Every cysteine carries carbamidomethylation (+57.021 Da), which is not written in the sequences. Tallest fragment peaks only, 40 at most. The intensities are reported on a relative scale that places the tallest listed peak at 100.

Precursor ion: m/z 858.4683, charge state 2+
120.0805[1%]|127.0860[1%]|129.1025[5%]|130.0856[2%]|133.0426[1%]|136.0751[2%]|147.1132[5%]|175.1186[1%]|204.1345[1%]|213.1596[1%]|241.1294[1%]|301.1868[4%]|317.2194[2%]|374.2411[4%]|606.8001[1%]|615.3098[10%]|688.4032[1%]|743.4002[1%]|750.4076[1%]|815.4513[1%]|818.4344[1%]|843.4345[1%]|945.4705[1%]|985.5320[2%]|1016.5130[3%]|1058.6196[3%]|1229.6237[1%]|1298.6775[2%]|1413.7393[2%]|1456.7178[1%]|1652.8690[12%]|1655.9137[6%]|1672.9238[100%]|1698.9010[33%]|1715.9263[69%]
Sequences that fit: no reliable match
Measured neutral mass: 1714.922 Da

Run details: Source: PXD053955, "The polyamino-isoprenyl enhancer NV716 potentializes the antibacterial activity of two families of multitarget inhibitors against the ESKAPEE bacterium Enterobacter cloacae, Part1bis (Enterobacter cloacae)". Material from Enterobacter cloacae was analysed. Recorded for this sample: strain: ATCC 23355; material: cell lysate; extract: streptavidin enrichment of click-labelled proteins. Protein cleavage by trypsin. Data acquired on Q Exactive Plus. Processing: isotope clusters collapsed and converted to charge 1; other peaks left as measured.